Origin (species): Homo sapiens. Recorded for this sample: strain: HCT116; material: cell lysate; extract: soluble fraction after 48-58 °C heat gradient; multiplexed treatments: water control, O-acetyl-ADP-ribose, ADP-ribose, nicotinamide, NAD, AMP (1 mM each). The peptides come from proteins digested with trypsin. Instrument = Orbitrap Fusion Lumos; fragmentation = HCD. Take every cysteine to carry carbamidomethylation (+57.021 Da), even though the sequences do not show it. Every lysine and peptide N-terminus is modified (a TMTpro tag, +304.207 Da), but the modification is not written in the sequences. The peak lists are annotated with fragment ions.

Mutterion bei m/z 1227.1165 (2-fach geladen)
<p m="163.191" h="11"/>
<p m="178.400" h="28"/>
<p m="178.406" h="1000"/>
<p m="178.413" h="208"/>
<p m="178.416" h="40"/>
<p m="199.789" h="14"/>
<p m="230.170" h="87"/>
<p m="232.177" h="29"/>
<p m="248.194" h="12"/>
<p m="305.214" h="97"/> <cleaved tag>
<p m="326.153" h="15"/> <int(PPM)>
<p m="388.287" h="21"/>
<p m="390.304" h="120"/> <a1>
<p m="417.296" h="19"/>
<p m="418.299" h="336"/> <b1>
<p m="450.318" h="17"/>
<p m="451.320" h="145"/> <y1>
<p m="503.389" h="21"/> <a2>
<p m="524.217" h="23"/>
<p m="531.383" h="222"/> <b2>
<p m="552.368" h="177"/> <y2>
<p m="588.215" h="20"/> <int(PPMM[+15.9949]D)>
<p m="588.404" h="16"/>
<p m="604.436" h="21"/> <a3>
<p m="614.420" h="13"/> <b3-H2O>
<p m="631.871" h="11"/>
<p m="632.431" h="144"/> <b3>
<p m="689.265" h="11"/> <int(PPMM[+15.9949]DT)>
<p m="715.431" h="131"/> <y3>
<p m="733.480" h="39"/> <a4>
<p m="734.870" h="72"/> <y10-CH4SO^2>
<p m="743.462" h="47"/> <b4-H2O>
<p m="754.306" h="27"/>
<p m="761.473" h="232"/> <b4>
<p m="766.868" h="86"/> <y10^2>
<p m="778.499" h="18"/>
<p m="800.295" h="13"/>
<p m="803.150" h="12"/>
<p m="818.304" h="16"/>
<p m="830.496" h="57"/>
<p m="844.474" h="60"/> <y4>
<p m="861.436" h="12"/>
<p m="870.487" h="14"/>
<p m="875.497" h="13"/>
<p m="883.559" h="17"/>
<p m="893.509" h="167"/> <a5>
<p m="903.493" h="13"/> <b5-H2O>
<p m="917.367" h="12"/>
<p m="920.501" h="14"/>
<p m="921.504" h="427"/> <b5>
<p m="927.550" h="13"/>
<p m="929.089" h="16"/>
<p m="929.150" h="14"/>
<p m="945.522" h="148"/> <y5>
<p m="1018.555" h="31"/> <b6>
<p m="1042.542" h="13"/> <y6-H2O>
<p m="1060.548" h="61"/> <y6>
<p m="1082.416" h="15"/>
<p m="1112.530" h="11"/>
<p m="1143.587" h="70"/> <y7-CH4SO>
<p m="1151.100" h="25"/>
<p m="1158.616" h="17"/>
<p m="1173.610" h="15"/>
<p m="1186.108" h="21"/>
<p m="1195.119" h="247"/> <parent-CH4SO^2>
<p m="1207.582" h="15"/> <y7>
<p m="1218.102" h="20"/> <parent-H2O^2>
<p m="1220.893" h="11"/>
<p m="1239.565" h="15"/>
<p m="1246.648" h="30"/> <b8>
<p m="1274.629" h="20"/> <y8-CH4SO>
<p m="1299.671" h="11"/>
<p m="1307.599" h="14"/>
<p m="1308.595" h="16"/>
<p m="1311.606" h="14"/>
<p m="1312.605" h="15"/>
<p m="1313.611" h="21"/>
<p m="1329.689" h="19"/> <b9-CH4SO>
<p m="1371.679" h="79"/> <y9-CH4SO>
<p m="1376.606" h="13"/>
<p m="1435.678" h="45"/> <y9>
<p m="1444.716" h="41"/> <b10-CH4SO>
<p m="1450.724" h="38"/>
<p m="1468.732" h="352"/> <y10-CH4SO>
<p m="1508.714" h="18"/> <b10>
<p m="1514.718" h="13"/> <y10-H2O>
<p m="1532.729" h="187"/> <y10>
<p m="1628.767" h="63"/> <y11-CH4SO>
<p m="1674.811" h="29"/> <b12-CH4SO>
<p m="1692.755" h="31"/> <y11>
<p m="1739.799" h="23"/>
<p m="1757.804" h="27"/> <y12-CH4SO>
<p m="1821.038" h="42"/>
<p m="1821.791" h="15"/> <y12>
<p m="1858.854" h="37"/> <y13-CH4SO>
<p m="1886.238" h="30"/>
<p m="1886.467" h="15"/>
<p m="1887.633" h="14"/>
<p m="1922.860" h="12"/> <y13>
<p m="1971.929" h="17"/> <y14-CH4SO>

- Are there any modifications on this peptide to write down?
  Yes, this peptide carries oxidation on M9.

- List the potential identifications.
  LLTECPPMM[+15.9949]DTEYTK
Certainty: confident, 98%
Other contenders: none

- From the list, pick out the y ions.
  y1, y2, y3, y4, y5, y6, y7, y9, y10, y11, y12 and y13.

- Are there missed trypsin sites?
  Count: 0.